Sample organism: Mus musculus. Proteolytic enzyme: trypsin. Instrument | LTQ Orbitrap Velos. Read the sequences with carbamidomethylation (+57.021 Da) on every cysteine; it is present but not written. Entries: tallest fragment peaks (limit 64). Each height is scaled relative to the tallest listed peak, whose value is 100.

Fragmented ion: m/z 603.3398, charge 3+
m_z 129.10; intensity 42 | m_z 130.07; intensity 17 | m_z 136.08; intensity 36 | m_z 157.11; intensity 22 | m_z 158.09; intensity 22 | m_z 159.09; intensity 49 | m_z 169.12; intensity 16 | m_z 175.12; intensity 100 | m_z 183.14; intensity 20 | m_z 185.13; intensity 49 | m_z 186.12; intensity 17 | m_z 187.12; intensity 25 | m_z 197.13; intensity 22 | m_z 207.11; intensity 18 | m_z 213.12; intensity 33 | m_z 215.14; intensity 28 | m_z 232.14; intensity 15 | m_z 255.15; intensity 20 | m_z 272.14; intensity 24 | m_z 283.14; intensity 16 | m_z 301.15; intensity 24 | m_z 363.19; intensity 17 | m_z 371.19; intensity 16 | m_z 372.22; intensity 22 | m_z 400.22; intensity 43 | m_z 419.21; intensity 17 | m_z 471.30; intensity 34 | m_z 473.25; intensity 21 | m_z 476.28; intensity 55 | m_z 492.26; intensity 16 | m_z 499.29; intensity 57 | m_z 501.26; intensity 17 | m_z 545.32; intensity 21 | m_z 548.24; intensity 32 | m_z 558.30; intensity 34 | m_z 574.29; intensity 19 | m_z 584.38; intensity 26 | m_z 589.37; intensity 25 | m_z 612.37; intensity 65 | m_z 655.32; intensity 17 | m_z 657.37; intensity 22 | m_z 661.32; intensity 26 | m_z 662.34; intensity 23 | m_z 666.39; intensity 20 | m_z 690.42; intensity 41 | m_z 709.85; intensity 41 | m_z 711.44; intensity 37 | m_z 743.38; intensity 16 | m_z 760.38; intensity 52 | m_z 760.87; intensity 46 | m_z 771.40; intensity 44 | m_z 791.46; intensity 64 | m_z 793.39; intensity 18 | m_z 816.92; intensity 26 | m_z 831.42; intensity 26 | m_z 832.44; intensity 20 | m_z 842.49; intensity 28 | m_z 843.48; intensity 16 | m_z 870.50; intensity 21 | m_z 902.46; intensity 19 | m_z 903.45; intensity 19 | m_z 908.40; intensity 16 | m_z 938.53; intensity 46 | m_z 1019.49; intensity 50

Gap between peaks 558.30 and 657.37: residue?
The gap equals 99.07 and corresponds to valine (V), which has a residue mass of 99.07.

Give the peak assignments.
y1 +R 175.12
y3 +TS 363.19
y4 +L 476.28
y5 +I 589.37
y6 +T 690.42
y7 +T 791.46
y8 +F 938.53
b5 558.30
b6 +V 657.37
b7 +N 771.40
b8 +V 870.50
y1-H2O 157.11
y1-NH3 158.09
a8 842.49

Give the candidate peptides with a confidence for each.
RKGTDVNVFTTILTSR
Confidence in the match: 99%

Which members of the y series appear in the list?
y1, y3, y4, y5, y6, y7 and y8.

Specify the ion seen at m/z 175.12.
The peak at m/z 175.12 is assigned to y1, which represents the last residue (R), charge 1+.